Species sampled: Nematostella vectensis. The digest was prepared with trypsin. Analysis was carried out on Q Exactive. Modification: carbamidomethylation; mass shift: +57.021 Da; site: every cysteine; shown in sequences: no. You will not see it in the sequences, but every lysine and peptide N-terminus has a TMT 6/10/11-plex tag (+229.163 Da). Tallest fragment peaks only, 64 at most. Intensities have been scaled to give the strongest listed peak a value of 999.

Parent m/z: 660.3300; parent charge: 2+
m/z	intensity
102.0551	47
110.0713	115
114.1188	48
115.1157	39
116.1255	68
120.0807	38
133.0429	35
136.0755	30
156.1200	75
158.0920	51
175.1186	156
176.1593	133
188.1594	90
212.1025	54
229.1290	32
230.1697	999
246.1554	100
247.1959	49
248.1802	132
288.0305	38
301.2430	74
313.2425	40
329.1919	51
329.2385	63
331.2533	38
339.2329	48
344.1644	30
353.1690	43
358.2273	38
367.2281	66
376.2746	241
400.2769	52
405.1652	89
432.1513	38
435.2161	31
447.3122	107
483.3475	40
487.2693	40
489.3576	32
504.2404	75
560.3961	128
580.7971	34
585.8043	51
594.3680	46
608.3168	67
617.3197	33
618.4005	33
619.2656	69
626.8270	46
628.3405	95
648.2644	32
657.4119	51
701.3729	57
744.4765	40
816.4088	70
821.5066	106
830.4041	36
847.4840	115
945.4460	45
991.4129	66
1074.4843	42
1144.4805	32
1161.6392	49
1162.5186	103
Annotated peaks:
175.1186  y1
246.1554  y2
504.2404  y4
619.2656  y5
991.4129  y8
329.2385  b1
400.2769  b2
701.3729  b4
816.4088  b5
945.4460  b6
1074.4843  b7
158.0920  y1-NH3
229.1290  y2-NH3
301.2430  a1
102.0551  E immonium
230.1697  tag ion
Ranking:
1. VAWN(+0.98)DEEAR (probable, 90%)
Modified residues: deamidation on N4; Formula: C54[13C]4H87N14[15N]O20; Monoisotopic mass: 1318.6356 Da; Precursor error: +7.4 ppm; Matched intensity: 40%; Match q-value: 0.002; Measured neutral mass: 1318.645 Da